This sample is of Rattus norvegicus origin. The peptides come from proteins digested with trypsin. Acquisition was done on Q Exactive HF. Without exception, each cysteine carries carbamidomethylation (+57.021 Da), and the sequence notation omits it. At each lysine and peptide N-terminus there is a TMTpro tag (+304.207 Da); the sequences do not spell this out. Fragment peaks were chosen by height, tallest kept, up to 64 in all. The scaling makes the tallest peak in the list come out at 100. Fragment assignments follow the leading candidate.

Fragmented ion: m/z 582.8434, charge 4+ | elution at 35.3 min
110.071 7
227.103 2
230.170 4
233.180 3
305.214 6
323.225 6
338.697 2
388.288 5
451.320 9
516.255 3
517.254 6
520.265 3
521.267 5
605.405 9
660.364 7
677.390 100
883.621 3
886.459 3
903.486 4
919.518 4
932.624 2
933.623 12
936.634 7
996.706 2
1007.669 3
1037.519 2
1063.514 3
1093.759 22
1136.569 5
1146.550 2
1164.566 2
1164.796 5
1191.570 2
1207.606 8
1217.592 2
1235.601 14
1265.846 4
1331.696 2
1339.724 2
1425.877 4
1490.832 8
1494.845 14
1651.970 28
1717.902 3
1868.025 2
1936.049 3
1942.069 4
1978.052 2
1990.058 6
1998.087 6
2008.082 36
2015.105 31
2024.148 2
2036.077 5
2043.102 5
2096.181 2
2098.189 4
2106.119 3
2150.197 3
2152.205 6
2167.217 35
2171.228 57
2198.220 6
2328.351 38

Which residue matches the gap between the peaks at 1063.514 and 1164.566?
That is a gap of 101.052, so it matches threonine (T) (residue mass 101.048).

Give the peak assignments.
  305.214 intact tag
  451.320 y1
  660.364 b3-NH3
  677.390 b3
  883.621 y2
  886.459 b5-NH3
  903.486 b5
  996.706 y3
  1063.514 b6
  1093.759 y4
  1136.569 a7
  1146.550 b7-H2O
  1164.566 b7
  1164.796 y5
  1207.606 a8
  1217.592 b8-H2O
  1235.601 b8
  1265.846 y6
  1425.877 y7
  1651.970 y9
  2328.351 p

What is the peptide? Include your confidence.
1) RTDPECTAPLKK	confident